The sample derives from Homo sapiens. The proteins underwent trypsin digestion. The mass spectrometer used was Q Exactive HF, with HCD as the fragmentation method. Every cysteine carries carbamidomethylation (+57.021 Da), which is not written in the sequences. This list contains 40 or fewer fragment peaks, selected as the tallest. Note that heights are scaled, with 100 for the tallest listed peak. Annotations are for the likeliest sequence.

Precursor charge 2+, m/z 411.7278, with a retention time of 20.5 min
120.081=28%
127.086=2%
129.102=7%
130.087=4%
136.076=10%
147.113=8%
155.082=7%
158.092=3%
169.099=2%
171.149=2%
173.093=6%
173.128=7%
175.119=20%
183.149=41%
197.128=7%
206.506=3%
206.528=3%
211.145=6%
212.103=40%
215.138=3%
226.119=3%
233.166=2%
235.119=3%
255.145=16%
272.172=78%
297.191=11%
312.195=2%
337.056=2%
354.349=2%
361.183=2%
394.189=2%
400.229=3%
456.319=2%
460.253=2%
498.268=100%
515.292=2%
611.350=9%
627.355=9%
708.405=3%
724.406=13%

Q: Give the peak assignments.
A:
127.086 internal GP-CO
155.082 internal GP
158.092 y1-NH3
175.119 y1
183.149 internal PL-CO
211.145 internal PL
212.103 b3
255.145 y2-NH3
272.172 y2
498.268 y4
611.350 y5
708.405 y6

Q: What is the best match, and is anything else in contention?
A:
1. GGPLPEPR | near certain, 98%